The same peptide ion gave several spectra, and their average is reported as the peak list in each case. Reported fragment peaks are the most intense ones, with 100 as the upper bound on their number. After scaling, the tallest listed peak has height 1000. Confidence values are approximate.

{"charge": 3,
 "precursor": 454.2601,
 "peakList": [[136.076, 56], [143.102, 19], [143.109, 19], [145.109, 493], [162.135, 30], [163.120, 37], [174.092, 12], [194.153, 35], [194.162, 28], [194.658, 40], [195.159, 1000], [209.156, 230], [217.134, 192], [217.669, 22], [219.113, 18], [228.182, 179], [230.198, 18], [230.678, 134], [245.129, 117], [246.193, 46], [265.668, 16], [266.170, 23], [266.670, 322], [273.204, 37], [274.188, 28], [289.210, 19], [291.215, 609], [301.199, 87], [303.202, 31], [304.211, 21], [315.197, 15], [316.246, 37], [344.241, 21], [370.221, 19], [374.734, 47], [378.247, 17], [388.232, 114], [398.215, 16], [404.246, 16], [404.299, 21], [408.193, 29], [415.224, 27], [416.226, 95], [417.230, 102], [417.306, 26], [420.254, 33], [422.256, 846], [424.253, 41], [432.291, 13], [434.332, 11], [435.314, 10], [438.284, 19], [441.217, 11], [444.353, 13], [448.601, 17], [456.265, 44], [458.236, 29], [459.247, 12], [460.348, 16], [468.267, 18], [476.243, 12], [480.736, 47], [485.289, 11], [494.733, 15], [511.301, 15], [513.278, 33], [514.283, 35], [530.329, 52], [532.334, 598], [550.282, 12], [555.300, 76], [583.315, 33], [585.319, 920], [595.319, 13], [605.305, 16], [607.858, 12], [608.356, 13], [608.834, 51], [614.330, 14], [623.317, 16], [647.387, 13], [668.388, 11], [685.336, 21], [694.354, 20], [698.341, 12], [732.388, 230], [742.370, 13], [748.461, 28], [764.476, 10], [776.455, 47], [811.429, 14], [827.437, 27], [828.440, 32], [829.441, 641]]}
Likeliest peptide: [iTRAQ4plex]-K[iTRAQ4plex]DPFYMK[iTRAQ4plex] (confidence 0.99)
PTMs: an iTRAQ 4-plex tag on the N-terminus, an iTRAQ 4-plex tag on K1 and an iTRAQ 4-plex tag on K7 | Elemental formula: C56[13C]9H101N12[15N]3O14S | Theoretical neutral mass: 1359.7586 Da
Annotated peaks: 585.319 is y3; 422.256 is y2; 829.441 is y5; 291.215 is y1; 532.334 is b2; 145.109 is cleaved tag; 266.670 is b2^2; 209.156 is b1^2; 732.388 is y4; 217.134 is int(PF-CO); 245.129 is int(PF); 136.076 is Y immonium; 776.455 is b4; 273.204 is y1-H2O; 408.193 is int(PFY); 274.188 is y1-NH3; 748.461 is a4; 415.224 is y5^2; 417.306 is b1; 404.246 is y2-H2O; 315.197 is b3^2

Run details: The sample comes from Plasmodium falciparum. For these spectra the fragmentation method was HCD.